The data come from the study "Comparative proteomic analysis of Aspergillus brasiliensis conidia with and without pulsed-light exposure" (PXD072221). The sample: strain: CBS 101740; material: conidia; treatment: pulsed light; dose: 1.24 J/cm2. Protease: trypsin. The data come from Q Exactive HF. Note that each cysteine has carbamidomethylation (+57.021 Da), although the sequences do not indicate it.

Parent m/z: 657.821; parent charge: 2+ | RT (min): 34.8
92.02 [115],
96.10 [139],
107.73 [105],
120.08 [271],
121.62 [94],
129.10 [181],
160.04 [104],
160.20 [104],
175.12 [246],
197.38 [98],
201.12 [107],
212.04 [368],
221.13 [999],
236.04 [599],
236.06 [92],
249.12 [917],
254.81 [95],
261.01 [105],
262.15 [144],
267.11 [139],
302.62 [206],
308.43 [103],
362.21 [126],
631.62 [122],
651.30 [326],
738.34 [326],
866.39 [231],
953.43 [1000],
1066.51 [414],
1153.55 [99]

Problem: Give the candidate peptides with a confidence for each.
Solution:
  TFISQSPYESR (almost certain, 99%)

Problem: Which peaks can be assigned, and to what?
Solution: 120.08 = imm. F, 175.12 = y1, 201.12 = internal-IS, 221.13 = a2, 249.12 = b2, 262.15 = y2, 362.21 = b3, 651.30 = y5, 738.34 = y6, 866.39 = y7, 953.43 = y8, 1066.51 = y9

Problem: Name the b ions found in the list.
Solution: b2 and b3.

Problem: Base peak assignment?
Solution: The m/z 953.43 peak is y8, meaning the last 8 residues (SQSPYESR), charge 1+.

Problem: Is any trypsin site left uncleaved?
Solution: No site was missed.